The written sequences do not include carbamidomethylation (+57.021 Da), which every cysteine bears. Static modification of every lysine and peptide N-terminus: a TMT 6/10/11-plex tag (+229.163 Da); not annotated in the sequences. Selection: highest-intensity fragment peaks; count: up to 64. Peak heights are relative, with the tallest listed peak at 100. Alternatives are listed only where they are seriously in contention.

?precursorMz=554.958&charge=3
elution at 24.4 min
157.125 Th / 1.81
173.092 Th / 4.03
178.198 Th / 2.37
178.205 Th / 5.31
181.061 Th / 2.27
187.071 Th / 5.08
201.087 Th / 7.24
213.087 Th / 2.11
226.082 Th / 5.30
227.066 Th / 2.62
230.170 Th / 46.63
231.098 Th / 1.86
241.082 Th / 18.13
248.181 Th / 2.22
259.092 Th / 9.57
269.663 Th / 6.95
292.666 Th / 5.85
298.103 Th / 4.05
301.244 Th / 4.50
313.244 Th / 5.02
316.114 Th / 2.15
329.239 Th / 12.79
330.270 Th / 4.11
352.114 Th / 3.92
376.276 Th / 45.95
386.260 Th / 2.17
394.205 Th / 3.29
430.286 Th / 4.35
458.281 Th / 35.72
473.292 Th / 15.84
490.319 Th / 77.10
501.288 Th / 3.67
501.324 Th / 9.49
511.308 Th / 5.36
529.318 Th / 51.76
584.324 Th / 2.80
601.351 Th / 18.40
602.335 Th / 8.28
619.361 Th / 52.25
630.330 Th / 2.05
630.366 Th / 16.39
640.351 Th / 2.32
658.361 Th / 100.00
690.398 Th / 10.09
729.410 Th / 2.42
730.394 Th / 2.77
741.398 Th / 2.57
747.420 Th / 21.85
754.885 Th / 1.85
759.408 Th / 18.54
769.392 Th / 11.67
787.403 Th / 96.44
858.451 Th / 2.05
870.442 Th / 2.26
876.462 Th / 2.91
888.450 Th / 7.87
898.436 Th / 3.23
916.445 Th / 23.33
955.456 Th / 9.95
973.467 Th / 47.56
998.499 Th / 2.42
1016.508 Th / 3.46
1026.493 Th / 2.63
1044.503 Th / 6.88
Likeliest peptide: VEAEEEGAENK
Estimated confidence: 99%
Modified residues: only the fixed ones
Bonds covered: 10 of 10
Protein match: High mobility group nucleosome-binding domain-containing protein 5 (Hmgn5, Q9JL35)
Position in protein: 381-391
Protein's organism: Mus musculus
Neutral mass: 1661.852 Da
Residues the ladder does not order: none
Marked peaks:
* 173.092 = internal-EA-CO
* 187.071 = internal-EG
* 201.087 = internal-EA
* 230.170 = intact tag
* 231.098 = internal-EE-CO
* 241.082 = internal-EE-H2O
* 259.092 = internal-EE
* 298.103 = internal-EEG-H2O
* 301.244 = a1
* 316.114 = internal-EEG
* 329.239 = b1
* 376.276 = y1
* 430.286 = a2
* 458.281 = b2
* 473.292 = y2-NH3
* 490.319 = y2
* 501.324 = a3
* 511.308 = b3-H2O
* 529.318 = b3
* 601.351 = y3-H2O
* 602.335 = y3-NH3
* 619.361 = y3
* 630.366 = a4
* 640.351 = b4-H2O
* 658.361 = b4
* 690.398 = y4
* 729.410 = y5-H2O
* 730.394 = y5-NH3
* 747.420 = y5
* 759.408 = a5
* 769.392 = b5-H2O
* 787.403 = b5
* 858.451 = y6-H2O
* 876.462 = y6
* 888.450 = a6
* 898.436 = b6-H2O
* 916.445 = b6
* 955.456 = b7-H2O
* 973.467 = b7
* 1016.508 = a8
* 1026.493 = b8-H2O
* 1044.503 = b8

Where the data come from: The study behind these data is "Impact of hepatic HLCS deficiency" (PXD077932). Biological source: Mus musculus. The sample: run type: fraction series; material: liver; genotype: Hlcs floxed; time: 24 h fasted; tmt mix: eGFP-injected control and iCre-injected Hlcs liver knockout; fraction: 2. Protease used: trypsin. Mass spectrometer: Orbitrap Fusion Lumos. Fragmentation method: HCD.